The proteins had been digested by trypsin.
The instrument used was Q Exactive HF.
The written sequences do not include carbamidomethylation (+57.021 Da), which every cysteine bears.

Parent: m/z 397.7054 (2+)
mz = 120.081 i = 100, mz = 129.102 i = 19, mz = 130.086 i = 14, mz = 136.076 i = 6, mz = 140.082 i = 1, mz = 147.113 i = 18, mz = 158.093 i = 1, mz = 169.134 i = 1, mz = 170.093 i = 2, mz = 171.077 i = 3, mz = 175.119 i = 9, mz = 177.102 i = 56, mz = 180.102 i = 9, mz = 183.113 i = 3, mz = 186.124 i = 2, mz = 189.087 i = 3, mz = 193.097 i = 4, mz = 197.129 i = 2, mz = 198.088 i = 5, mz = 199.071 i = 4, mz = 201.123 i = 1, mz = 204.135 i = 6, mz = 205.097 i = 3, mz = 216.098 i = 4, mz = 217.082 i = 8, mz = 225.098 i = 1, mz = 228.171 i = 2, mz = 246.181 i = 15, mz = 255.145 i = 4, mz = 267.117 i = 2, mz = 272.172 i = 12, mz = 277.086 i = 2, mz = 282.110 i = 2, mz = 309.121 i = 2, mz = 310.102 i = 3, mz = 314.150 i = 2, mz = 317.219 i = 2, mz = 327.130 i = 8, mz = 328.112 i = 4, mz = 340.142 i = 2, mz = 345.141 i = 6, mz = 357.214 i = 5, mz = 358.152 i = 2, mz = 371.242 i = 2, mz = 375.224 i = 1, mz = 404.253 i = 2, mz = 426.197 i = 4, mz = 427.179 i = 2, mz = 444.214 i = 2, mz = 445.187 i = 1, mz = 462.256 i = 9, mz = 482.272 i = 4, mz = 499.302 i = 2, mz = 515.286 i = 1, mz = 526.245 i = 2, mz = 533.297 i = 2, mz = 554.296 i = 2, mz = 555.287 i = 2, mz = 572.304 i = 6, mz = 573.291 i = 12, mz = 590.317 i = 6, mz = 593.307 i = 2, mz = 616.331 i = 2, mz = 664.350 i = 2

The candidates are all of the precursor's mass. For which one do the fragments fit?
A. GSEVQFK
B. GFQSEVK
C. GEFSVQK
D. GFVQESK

B fits best. Series b and y, matched ions: 1 for A, 6 for B, 1 for C and 3 for D.

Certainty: 99%
Annotation: y1 (147.113); y2 (246.181); y3 (375.224); y4 (462.256); y5 (590.317); b2 (205.097); y1-H2O (129.102); y1-NH3 (130.086); y2-H2O (228.171); y3-H2O (357.214); y5-H2O (572.304); y5-NH3 (573.291); a2 (177.102); internal-SE-CO (189.087); internal-QS-H2O (198.088); internal-SE-H2O (199.071); internal-QS (216.098); internal-SE (217.082); internal-QSE-H2O (327.130); internal-QSE (345.141); imm(F) (120.081)